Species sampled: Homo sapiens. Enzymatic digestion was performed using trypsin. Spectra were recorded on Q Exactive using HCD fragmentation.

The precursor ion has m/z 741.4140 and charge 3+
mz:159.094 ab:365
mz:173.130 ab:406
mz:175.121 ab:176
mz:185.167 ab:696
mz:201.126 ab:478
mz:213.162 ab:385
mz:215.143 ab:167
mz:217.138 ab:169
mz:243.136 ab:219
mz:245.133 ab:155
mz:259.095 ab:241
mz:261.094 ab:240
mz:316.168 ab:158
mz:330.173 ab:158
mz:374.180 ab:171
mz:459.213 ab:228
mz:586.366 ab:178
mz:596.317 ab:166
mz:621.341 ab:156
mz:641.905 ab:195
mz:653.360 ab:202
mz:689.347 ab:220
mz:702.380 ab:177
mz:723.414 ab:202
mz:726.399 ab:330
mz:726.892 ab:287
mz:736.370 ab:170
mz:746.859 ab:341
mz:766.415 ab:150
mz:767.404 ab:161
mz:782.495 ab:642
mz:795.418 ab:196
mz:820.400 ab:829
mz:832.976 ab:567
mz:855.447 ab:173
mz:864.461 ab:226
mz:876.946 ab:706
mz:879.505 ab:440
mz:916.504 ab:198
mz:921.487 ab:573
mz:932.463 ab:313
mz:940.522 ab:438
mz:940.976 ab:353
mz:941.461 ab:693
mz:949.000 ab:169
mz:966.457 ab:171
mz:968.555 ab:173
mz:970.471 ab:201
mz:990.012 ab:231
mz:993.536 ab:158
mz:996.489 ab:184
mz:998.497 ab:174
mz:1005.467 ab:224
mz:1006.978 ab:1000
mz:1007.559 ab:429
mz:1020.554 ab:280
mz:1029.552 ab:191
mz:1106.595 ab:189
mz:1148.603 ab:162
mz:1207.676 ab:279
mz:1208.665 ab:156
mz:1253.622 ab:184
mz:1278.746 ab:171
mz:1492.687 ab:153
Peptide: SLEEVPFAAASIGQVHQGLLR
How sure: good
Alternative assignments: none
Monoisotopic mass: 2221.1855 Da
Precursor mass error: +15.6 ppm
Intensity explained: 17%
Backbone bonds with an ion: 9 of 20
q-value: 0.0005
From protein: Atypical kinase COQ8B, mitochondrial (COQ8B, Q96D53)
Cleavage: one end was not made by the enzyme
Residues whose order the peaks leave open: S1-L2, P6-A9, S11-I12, G13-H16, Q17-L20
Ion assignments: a2 = 173.130, y1 = 175.121, b2 = 201.126, b3 = 330.173, b4 = 459.213, y5 = 586.366, y16^2+ = 832.976, b8-H2O = 855.447, y9 = 1007.559, y11 = 1207.676, y12 = 1278.746